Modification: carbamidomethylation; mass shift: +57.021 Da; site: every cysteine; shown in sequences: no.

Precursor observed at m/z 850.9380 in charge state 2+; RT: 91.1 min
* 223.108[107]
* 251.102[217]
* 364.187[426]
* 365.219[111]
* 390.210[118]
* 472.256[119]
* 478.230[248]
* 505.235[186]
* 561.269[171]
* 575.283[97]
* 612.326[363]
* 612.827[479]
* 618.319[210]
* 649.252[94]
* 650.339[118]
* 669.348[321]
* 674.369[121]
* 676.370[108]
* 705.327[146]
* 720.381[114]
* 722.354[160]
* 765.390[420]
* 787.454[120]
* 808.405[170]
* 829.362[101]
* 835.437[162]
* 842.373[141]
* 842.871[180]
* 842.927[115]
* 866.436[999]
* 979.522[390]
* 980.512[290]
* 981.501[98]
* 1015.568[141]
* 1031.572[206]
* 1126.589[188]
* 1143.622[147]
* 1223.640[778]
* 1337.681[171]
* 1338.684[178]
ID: SYINPFITFLDNTR
Confidence in the match: 99%
PTMs: none | Elemental formula: C79H117N19O23 | Theoretical neutral mass: 1699.8570 Da | Precursor mass error: +2.6 ppm | Matched intensity: 72% | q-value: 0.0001
Fragment assignments:
* 223.108[107] [a2+]
* 251.102[217] [b2+]
* 364.187[426] [b3+]
* 365.219[111] [n/a]
* 390.210[118] [y3+]
* 472.256[119] [int. INPF]
* 478.230[248] [b4+]
* 505.235[186] [y4+]
* 561.269[171] [n/a]
* 575.283[97] [b5+]
* 612.326[363] [y10++]
* 612.827[479] [y10++ iso1]
* 618.319[210] [y5+]
* 649.252[94] [n/a]
* 650.339[118] [n/a]
* 669.348[321] [y11++]
* 674.369[121] [n/a]
* 676.370[108] [n/a]
* 705.327[146] [b6-NH3+]
* 720.381[114] [n/a]
* 722.354[160] [b6+]
* 765.390[420] [y6+]
* 787.454[120] [n/a]
* 808.405[170] [n/a]
* 829.362[101] [n/a]
* 835.437[162] [b7+]
* 842.373[141] [n/a]
* 842.871[180] [n/a]
* 842.927[115] [n/a]
* 866.436[999] [y7+]
* 979.522[390] [y8+]
* 980.512[290] [n/a]
* 981.501[98] [n/a]
* 1015.568[141] [n/a]
* 1031.572[206] [n/a]
* 1126.589[188] [y9+]
* 1143.622[147] [n/a]
* 1223.640[778] [y10+]
* 1337.681[171] [y11+]
* 1338.684[178] [y11+ iso1]

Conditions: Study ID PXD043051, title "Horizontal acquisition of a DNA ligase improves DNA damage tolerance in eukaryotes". Taxon: Adineta vaga. Cleaved with trypsin. Run on timsTOF Pro.